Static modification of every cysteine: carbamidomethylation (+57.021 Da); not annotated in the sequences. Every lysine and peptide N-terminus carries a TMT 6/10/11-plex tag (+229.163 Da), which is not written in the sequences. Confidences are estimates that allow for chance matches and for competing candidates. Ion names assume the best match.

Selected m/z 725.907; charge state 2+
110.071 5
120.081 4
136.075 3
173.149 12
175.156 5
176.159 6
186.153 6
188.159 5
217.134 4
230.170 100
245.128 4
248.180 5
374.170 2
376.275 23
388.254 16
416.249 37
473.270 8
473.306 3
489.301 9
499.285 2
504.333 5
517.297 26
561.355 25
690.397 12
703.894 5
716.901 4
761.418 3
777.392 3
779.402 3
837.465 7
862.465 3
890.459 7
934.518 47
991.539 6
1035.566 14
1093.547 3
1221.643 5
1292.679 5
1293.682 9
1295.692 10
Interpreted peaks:
y_1 376.275
y_2 504.333
y_3 561.355
y_4 690.397
y_5 837.465
y_6 934.518
y_7 1035.566
b_1 416.249
b_2 517.297
b_4 761.418
b_5 890.459
b_2-H2O 499.285
a_1 388.254
a_2 489.301
a_5 862.465
precursor-H2O++ 716.901
PF-CO internal 217.134
PF internal 245.128
PFE internal 374.170
F immonium 120.081
intact tag 230.170
Interpretation: WTPFEGQK
Probability correct: 99%
Modifications: only the fixed ones
Chemical formula: C63[13C]8H105N13[15N]2O17
Theoretical neutral mass: 1449.8022 Da
Matched intensity: 77%
Bonds covered: 7 of 7
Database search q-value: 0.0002
Protein match: Multifunctional protein CAD (Cad, B2RQC6)
Taxon: Mus musculus
Measured neutral mass: 1449.799 Da
Order not shown by the fragments: none

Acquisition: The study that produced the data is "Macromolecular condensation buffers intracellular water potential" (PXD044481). The sample derives from Mus musculus. Sample details: material: primary lung fibroblasts; tmt channels: control, hypoosmotic, hyperosmotic, low temperature, high temperature (duplicates) mixed in one run. Proteolysis: trypsin. Instrument: Q Exactive; fragmentation: HCD.